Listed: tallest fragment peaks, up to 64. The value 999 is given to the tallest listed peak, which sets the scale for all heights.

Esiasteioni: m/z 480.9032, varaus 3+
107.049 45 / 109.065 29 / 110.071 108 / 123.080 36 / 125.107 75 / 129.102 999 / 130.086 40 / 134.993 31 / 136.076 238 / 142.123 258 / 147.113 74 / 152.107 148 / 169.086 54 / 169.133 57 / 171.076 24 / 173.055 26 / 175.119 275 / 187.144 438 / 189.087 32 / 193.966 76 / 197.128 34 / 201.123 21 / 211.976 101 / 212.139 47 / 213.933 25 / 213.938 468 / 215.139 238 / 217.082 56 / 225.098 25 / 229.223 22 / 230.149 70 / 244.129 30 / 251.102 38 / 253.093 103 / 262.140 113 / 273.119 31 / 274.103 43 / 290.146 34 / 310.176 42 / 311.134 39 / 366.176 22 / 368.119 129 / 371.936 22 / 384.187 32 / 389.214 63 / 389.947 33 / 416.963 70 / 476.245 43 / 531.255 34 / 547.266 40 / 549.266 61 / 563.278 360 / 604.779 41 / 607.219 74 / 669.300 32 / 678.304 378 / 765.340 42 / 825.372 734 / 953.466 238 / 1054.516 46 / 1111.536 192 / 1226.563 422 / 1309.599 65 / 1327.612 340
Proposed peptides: {"LTDGTKFDSSVDR": 0.99}
Share of listed intensity explained: 53% | Protein: Peptidyl-prolyl cis-trans isomerase (ytfC, P73037) | Taxon: Synechocystis sp. | Residues whose order the peaks leave open: none
Fragment annotation: 173.055 internal DG | 175.119 y1 | 187.144 a2 | 189.087 internal TD-CO | 197.128 b2-H2O | 212.139 internal TK-H2O | 215.139 b2 | 217.082 internal TD | 230.149 internal TK | 273.119 y2-NH3 | 274.103 internal TDG | 290.146 y2 | 389.214 y3 | 476.245 y4 | 547.266 y10-H2O 2+ | 563.278 y5 | 604.779 y11-H2O 2+ | 678.304 y6 | 825.372 y7 | 953.466 y8 | 1054.516 y9 | 1111.536 y10 | 1226.563 y11 | 1309.599 y12-H2O | 1327.612 y12

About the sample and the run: Sample: Synechocystis sp. PCC 6803. The study combined ribosome profiling and deep proteomics to identify nested genes in the cyanobacterium Synechocystis sp. PCC 6803. FLAG-tagged proteins, including nested-gene products and their host-gene products, with sfGFP-FLAG as control, were expressed from a rhamnose-inducible plasmid and subjected to anti-FLAG co-immunoprecipitation in triplicate. Recorded for this sample: strain: PCC 6803 wild type; material: cells; genotype: wild type carrying rhamnose-inducible FLAG-tagged protein plasmid; medium: CD medium, high-density cultivation; time: 24 h after rhamnose induction; extract: anti-FLAG co-immunoprecipitation eluate. The protein sample was treated with trypsin for digestion. Spectrometer: Q Exactive HF. Where isotope peaks gave a fragment's charge, it was converted to its singly charged m/z.